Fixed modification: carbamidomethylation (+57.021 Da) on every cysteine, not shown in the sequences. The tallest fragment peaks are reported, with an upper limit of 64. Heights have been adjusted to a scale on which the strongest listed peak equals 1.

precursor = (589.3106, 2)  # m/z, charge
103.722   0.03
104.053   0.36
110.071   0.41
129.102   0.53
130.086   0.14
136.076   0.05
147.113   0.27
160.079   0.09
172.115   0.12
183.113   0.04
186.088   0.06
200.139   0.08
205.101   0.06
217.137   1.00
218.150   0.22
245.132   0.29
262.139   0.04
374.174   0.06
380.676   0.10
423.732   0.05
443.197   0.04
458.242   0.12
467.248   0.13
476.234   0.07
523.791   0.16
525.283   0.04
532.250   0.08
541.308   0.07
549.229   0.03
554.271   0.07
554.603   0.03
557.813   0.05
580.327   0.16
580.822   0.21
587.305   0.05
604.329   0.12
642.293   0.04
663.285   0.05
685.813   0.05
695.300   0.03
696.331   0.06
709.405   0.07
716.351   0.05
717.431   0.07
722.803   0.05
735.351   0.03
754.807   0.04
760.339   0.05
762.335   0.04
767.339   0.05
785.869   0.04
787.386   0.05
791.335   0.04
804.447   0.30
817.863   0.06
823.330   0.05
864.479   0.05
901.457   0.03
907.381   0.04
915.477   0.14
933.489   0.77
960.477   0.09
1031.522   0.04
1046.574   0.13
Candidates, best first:
* MIESLKEEAK | 0.99
Chemical formula: C50H88N12O18S
Monoisotopic mass: 1176.6060 Da
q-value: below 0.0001
Protein: Ribonuclease Y (rny, A0A139KXS6)
Residues: 177-186
Protein's organism: Bacteroides intestinalis
Neutral mass: 1176.607 Da
Ion assignments:
104.053  imm M
129.102  y1-H2O
130.086  y1-NH3
147.113  y1
200.139  y2-H2O
217.137  a2
218.150  y2
245.132  b2
374.174  b3
443.197  b4-H2O
458.242  y8-H2O++
467.248  y8++
476.234  y4
523.791  y9++
587.305  y5-NH3
604.329  y5
804.447  y7
915.477  y8-H2O
933.489  y8
960.477  b8
1046.574  y9

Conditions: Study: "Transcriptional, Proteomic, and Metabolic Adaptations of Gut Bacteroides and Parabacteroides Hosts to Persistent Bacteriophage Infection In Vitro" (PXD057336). enzyme=trypsin. Fragmentation by HCD; spectra measured on Orbitrap Exploris 480.